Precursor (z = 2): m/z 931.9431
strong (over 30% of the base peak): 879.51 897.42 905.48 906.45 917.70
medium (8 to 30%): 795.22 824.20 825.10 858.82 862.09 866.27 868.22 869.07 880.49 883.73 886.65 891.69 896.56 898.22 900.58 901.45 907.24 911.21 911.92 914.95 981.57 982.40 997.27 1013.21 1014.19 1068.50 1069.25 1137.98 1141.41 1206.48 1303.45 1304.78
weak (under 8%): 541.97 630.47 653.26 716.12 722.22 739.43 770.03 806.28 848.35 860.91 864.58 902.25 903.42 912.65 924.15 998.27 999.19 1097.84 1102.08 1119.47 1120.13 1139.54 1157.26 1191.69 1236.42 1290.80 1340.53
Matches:
1. SQLDDVHAFQQFNWK (99%)
Molecular formula: C85H119N23O25
Theoretical neutral mass: 1861.8747 Da
Bond coverage: 6 of 14
Neutral mass: 1861.872 Da
Residues whose order the peaks leave open: S1-Q2, L3-D5, V6-H7, Q11-K15
Fragment assignments:
ion	m/z
b5-NH3	541.97
y5	722.22
b7	795.22
y13++	824.20
b8-H2O	848.35
b8	866.27
y14-H2O++	879.51
y7	997.27
y7 M+1	998.27
b9	1013.21
y8	1068.50
b10	1141.41
y10	1304.78

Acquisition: The digesting enzyme was trypsin. Fragmentation method: CID. Fragment masses are of low resolution, good to about 0.5 m/z.